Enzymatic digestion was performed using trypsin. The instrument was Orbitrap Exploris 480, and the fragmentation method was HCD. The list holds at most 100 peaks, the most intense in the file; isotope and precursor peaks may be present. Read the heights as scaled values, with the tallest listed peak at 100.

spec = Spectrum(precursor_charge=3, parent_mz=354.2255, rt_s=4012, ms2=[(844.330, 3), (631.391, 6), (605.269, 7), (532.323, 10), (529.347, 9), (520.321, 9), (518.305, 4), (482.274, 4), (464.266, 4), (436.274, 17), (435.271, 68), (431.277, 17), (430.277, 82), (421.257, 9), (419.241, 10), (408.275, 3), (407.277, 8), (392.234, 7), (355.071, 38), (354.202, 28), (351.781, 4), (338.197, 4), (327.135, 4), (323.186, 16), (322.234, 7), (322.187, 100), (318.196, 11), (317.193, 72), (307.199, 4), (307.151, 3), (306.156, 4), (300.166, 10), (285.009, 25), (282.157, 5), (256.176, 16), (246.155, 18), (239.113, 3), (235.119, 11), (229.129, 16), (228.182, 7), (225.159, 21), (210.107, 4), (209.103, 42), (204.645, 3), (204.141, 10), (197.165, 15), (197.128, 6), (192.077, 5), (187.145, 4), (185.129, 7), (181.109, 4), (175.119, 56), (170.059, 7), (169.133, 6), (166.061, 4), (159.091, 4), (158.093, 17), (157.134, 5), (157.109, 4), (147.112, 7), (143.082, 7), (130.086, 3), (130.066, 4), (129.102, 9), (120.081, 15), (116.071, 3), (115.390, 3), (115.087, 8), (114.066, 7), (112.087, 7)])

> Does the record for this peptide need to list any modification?
No, none to report.

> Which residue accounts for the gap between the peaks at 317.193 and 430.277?
The gap comes to 113.084. The residue that fits is leucine or isoleucine (L/I), residue mass 113.084.

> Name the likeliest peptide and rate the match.
AHLIPVLAAR
Certainty: almost certain, 99%

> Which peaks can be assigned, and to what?
- 175.12: y1
- 246.16: y2
- 317.19: y3
- 430.28: y4
- 529.35: y5
- 209.10: b2
- 322.19: b3
- 435.27: b4
- 532.32: b5
- 631.39: b6
- 157.11: y1-H2O
- 158.09: y1-NH3
- 229.13: y2-NH3
- 300.17: y3-NH3
- 181.11: a2
- 407.28: a4
- 115.09: AA-CO internal
- 143.08: AA internal
- 157.13: LA-CO internal
- 169.13: PV-CO internal
- 185.13: LA internal
- 197.13: PV internal
- 112.09: immonium R-NH3
- 210.11: b2 isotope
- 318.20: y3 isotope
- 431.28: y4 isotope
- 436.27: b4 isotope

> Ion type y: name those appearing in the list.
y1, y2, y3, y4 and y5.

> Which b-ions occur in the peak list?
b2, b3, b4, b5 and b6.

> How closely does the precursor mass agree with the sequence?
The error is -0.6 ppm, given a calculated m/z of 354.2257.